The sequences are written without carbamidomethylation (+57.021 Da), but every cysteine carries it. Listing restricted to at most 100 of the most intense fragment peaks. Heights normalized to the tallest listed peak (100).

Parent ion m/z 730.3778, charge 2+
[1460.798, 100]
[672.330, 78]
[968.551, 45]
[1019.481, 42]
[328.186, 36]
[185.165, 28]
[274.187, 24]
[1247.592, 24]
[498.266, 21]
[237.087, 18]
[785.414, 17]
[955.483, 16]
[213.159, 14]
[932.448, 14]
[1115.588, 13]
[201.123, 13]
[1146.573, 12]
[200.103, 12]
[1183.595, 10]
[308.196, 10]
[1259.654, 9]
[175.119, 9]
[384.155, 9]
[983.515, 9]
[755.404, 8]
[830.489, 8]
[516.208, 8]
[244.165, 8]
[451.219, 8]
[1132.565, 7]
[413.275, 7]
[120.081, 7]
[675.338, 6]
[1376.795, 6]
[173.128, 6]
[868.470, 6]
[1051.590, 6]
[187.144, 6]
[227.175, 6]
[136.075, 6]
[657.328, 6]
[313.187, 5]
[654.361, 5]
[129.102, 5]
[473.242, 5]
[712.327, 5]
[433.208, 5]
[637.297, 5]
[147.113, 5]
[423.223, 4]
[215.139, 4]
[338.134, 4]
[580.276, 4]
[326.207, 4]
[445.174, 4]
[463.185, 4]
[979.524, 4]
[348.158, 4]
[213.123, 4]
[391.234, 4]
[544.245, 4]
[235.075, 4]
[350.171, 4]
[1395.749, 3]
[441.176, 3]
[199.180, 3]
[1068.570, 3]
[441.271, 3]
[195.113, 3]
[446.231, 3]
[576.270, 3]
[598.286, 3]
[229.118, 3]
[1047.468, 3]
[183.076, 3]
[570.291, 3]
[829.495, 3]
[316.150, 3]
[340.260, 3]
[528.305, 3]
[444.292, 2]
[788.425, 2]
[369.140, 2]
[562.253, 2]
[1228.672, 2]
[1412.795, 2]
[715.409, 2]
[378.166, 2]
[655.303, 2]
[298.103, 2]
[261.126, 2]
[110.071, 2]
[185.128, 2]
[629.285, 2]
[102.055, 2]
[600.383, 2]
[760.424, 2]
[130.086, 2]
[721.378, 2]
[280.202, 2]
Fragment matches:
  175.119 y1
  274.187 y2
  446.231 y4
  672.330 y6
  785.414 y7
  932.448 y8
  1019.481 y9
  1132.565 y10
  1247.592 y11
  213.159 b2
  328.186 b3
  441.271 b4
  528.305 b5
  675.338 b6
  788.425 b7
  655.303 y6-NH3
  955.483 y9-CH4SO
  1068.570 y10-CH4SO
  1183.595 y11-CH4SO
  657.328 b6-H2O
  185.165 a2
  413.275 a4
  760.424 a7
  316.150 int DIS
  348.158 int ISM[+15.9949]
  463.185 int DISM[+15.9949]
  102.055 imm E
Rank 1: LVDISM[+15.9949]IPEGDVR 99%
Mods: oxidation on M6; Formula: C62H106N16O22S; Mass error: +1.5 ppm; Share of listed intensity explained: 42%; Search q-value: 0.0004; Observed mass: 1458.741 Da; Residues the ladder does not order: L1-V2, P8-E9, G10-D11

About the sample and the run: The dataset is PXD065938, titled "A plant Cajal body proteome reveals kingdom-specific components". Sample organism: Nicotiana benthamiana. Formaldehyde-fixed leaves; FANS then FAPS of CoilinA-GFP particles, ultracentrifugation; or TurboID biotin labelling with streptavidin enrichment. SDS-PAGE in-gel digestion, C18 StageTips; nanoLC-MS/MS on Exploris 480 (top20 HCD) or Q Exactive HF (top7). Sample conditions: material: leaf nuclear fractions and isolated Cajal bodies; extract: fluorescence-activated sorted nuclei and particles, crosslink reversed; method: label-free, Orbitrap Exploris 480, top20 HCD; pooled peak list. Protease: trypsin. The peak lists were processed by MaxQuant, which moves fragments of known charge to their 1+ m/z.